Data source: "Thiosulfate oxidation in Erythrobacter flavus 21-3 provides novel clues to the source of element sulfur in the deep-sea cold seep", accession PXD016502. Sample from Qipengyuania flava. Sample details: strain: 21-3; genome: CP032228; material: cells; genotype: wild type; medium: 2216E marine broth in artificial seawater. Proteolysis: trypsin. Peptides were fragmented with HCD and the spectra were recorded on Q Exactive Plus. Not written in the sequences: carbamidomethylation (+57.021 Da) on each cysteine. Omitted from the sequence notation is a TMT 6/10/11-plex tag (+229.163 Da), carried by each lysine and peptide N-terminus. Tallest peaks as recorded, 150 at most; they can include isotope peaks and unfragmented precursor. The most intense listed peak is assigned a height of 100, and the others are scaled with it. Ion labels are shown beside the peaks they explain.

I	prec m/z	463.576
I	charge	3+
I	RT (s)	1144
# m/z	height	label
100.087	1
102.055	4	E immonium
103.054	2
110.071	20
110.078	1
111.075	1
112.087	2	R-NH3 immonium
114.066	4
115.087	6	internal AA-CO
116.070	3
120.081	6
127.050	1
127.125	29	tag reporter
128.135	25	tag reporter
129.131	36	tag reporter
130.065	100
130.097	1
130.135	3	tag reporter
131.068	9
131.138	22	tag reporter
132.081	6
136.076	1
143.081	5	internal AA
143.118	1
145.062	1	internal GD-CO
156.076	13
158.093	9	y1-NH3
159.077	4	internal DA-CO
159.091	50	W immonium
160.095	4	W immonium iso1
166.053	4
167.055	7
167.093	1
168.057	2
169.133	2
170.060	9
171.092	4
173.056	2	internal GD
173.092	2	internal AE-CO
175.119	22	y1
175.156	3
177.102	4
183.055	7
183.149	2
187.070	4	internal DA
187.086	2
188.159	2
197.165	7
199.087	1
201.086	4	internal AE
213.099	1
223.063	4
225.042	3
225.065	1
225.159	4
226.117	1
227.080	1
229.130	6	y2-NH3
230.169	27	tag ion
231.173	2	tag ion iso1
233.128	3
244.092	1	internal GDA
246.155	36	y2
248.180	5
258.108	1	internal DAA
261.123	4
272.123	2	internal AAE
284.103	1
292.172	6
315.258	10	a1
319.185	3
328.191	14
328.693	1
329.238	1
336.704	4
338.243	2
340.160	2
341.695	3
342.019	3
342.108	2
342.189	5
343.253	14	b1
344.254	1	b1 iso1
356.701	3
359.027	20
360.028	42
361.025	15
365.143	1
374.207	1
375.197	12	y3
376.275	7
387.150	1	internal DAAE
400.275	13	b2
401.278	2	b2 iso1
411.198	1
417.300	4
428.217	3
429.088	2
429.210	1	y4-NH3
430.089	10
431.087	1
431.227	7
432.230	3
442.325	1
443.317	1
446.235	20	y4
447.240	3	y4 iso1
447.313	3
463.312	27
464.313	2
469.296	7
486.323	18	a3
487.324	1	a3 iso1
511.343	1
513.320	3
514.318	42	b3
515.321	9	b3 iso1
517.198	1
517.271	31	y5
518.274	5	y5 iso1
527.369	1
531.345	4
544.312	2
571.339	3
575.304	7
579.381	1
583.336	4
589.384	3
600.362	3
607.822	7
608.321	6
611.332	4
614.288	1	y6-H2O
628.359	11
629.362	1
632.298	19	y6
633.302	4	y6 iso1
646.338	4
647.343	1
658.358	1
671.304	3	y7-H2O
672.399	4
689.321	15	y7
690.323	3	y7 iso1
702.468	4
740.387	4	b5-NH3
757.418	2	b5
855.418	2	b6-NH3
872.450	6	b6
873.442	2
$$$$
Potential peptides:
  IGNWGDAAEAR (99%)
Mods: only the fixed ones; Chemical formula: C57[13C]4H94N17[15N]O19; Monoisotopic mass: 1387.7047 Da; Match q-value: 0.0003; Protein match: Inorganic pyrophosphatase (ppa, A0A222ESJ2); Measured neutral mass: 1387.706 Da